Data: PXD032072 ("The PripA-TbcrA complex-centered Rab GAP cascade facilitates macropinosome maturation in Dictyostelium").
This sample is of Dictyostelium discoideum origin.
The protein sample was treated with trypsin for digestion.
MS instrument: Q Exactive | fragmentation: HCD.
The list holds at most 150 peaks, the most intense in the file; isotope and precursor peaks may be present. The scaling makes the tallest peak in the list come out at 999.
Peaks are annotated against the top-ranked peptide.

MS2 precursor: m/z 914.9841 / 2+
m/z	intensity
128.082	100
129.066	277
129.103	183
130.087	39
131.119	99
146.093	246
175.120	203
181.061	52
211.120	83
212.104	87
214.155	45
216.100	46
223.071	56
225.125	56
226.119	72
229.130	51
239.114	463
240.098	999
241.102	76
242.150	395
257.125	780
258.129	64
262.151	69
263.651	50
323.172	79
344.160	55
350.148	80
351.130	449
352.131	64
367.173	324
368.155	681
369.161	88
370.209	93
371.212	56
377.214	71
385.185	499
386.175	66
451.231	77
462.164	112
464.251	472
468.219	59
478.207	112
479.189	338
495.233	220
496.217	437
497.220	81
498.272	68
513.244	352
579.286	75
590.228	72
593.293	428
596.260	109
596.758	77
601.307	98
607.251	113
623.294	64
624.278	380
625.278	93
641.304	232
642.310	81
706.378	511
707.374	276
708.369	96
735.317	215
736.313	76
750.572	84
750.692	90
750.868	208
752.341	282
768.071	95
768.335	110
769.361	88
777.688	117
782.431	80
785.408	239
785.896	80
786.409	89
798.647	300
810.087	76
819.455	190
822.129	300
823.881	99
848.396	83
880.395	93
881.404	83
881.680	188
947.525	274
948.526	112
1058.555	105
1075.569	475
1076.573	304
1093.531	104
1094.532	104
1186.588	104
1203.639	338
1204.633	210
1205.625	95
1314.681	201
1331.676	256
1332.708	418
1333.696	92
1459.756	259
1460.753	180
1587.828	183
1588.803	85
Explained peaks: 175.12: y1 +R, 377.21: y3 +TT, 464.25: y4 +S, 593.29: y5 +E, 706.38: y6 +L, 819.46: y7 +I, 947.53: y8 +Q, 1075.57: y9 +Q, 1203.64: y10 +Q, 1331.68: y11 +Q, 1459.76: y12 +Q, 1587.83: y13 +Q, 242.15: b2 +LQ, 370.21: b3 +Q, 498.27: b4 +Q, 1058.56: y9-NH3, 1186.59: y10-NH3, 1314.68: y11-NH3, 785.41: y13-H2O++, 785.90: y13-NH3++, 225.13: b2-NH3, 214.16: a2, 385.19: QQQ internal, 513.24: QQQQ internal, 948.53: y8 isotope, 1076.57: y9 isotope, 1204.63: y10 isotope, 1460.75: y12 isotope
Rank 1: LQQQQQQQILESTTR, near certain
Molecular formula: C75H129N25O28; Calculated monoisotopic mass: 1827.9439 Da; Precursor mass error: +5.3 ppm; Intensity explained: 35%; Species: Dictyostelium discoideum; Observed mass: 1827.954 Da; Order not fixed by the main ion series: L1-Q2